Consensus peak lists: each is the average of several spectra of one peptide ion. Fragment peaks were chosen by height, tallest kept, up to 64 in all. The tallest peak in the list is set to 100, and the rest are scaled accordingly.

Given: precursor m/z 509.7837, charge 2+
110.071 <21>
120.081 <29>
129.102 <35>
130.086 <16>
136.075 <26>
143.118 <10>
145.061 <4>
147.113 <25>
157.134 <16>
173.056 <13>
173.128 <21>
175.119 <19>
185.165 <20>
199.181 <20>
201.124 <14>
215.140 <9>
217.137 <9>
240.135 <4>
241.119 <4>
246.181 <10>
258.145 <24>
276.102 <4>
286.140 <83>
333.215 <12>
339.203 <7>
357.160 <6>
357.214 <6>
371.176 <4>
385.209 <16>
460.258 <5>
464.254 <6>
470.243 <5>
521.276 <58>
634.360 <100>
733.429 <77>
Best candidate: DGLVLGMSVK
Estimated probability: 99%
Modified residues: none
Chemical formula: C44H79N11O14S
Explained intensity: 66%
Bond coverage: 8 of 9
Protein match: Ribose import ATP-binding protein RbsA (rbsA, P04983)
Residues: 339-348
Species: Escherichia coli
Peak labels:
147.113 y1+
246.181 y2+
333.215 y3+
464.254 y4+
521.276 y5+
634.360 y6+
733.429 y7+
173.056 b2+
286.140 b3+
385.209 b4+
129.102 y1-H2O+
130.086 y1-NH3+
145.061 a2+
258.145 a3+
357.214 a4+
276.102 int GMS

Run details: Species: Escherichia coli. Ion dissociation was performed by HCD.